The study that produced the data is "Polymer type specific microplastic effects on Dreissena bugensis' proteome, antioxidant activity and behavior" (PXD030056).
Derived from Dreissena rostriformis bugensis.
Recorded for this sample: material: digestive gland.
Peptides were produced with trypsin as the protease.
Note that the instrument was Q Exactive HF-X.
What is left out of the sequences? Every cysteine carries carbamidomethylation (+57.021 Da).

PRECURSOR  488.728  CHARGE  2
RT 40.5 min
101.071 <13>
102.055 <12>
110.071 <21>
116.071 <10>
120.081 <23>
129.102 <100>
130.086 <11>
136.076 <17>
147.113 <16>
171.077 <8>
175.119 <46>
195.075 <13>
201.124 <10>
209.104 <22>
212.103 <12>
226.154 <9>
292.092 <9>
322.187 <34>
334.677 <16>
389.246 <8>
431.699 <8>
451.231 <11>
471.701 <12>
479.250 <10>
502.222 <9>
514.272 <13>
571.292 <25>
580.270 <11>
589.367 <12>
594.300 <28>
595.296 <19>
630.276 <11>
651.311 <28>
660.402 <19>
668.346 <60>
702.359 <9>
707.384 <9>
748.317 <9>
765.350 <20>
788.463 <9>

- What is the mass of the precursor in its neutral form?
  975.441 Da = 2 × (m/z − 1.00728).

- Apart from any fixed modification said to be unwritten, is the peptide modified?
  No, there is none to report.

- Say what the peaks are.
  175.12 [y1], 322.19 [y2], 451.23 [y3], 580.27 [y4], 651.31 [y5], 765.35 [y6], 431.70 [y7 2+], 212.10 [b2], 748.32 [y6-NH3], 195.08 [b2-NH3], 102.06 [imm E], 120.08 [imm F]

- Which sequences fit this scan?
  NPNAEEFR
Conf.: confident, 99%

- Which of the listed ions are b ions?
  b2.

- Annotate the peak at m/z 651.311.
  The peak at m/z 651.311 is the ion y5, which here means the last 5 residues (AEEFR), charge 1+.

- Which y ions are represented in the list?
  y1, y2, y3, y4, y5, y6 and y7.

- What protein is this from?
  RRM domain-containing protein (DPMN_128758, A0A9D4H026, Dreissena polymorpha), residues 13 to 20.